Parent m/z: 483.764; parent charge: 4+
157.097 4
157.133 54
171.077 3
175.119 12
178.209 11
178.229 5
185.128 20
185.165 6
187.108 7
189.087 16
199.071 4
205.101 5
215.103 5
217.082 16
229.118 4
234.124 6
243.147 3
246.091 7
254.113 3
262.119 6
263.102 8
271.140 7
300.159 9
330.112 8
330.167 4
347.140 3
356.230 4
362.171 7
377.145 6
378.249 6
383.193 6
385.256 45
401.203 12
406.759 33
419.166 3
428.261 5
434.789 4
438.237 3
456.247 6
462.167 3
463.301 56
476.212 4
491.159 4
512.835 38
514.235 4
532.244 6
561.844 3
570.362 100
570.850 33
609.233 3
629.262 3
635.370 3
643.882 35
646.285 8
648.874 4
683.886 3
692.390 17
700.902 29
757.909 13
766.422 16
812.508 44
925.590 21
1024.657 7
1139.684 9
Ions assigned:
175.12,y1
385.26,y3
812.51,y6
406.76,y6++
925.59,y7
463.30,y7++
1024.66,y8
512.84,y8++
1139.68,y9
643.88,y10++
700.90,y11++
766.42,y12++
185.13,b2
300.16,b3
401.20,b4
532.24,b5
646.29,b6
635.37,y10-NH3++
692.39,y11-NH3++
757.91,y12-NH3++
383.19,b4-H2O
514.24,b5-H2O
629.26,b6-NH3
157.13,a2
187.11,DV-CO internal
189.09,DT-CO internal
199.07,DT-H2O internal
215.10,DV internal
217.08,DT internal
229.12,LD internal
234.12,NF-CO internal
246.09,MN internal
262.12,NF internal
263.10,FD internal
330.17,LDT internal
347.14,TMN internal
356.23,IK(gg) internal
362.17,FDV internal
377.15,NFD internal
428.26,K(gg)GK internal
462.17,DTMN internal
476.21,NFDV internal
Leading candidate: ALDTMNFDVIK(gg)GKPIR [0.98]
Formula: C85H142N24O25S
Theoretical neutral mass: 1931.0299 Da
Backbone bonds with an ion: 11 of 15
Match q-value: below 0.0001
Protein match: Polyadenylate-binding protein 4 (PABPC4, Q13310)
Position in protein: 68-83
Organism: Homo sapiens
Measured neutral mass: 1931.027 Da
Residues the ladder does not order: A1-L2, K11-K13, P14-I15

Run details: The sample derives from Homo sapiens. Conditions of this sample: strain: HEK293T; material: cells; extract: K-ε-GG ubiquitin remnant peptide enrichment. The proteins were cleaved with trypsin. MS2 spectra: HCD, acquired on Orbitrap Fusion Lumos.